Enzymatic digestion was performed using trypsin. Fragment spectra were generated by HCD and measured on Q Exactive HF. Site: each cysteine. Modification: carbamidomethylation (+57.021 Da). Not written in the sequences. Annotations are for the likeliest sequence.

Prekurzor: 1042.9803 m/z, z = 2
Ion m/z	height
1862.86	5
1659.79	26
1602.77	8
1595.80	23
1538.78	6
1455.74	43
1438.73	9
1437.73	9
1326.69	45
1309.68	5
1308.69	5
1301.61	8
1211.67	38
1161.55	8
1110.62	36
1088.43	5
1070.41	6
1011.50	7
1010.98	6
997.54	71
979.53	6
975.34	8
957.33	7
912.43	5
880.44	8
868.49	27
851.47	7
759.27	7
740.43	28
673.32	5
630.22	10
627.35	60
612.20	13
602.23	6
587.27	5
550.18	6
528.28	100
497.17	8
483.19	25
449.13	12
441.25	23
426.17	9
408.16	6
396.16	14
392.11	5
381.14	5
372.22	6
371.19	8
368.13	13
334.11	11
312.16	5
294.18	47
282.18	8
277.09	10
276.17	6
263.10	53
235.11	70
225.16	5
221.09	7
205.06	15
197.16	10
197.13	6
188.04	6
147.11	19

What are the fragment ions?
y1 147.11; y2 294.18; y3 441.25; y4 528.28; y5 627.35; y6 740.43; y7 868.49; y8 997.54; y9 1110.62; y10 1211.67; y11 1326.69; y12 1455.74; y13 1602.77; y14 1659.79; b2 263.10; b3 426.17; b4 483.19; b5 630.22; b6 759.27; b8 975.34; b9 1088.43; y2-H2O 276.17; y7-NH3 851.47; y8-H2O 979.53; y11-H2O 1308.69; y12-H2O 1437.73; y13-CH4SO 1538.78; y14-CH4SO 1595.80; b3-H2O 408.16; b8-H2O 957.33; b9-H2O 1070.41; a2 235.11; a5 602.23; precursor-CH4SO++ 1010.98; internal GM(+15.99) 205.06; internal YG 221.09; internal M(+15.99)E 277.09; internal GM(+15.99)E 334.11; internal YGM(+15.99) 368.13; internal IEQ 371.19; internal M(+15.99)ED 392.11; internal GM(+15.99)ED 449.13; internal YGM(+15.99)E 497.17; y12-H2O 13C 1438.73

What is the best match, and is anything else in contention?
DFYGM(+15.99)EDTIEQIVSFFK
Confidence: 0.99
Runners-up: none found

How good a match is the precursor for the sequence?
Calculation gives m/z 1042.9797, hence an error of +0.6 ppm.

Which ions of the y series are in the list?
y1, y2, y3, y4, y5, y6, y7, y8, y9, y10, y11, y12, y13 and y14.

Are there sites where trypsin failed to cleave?
It has none.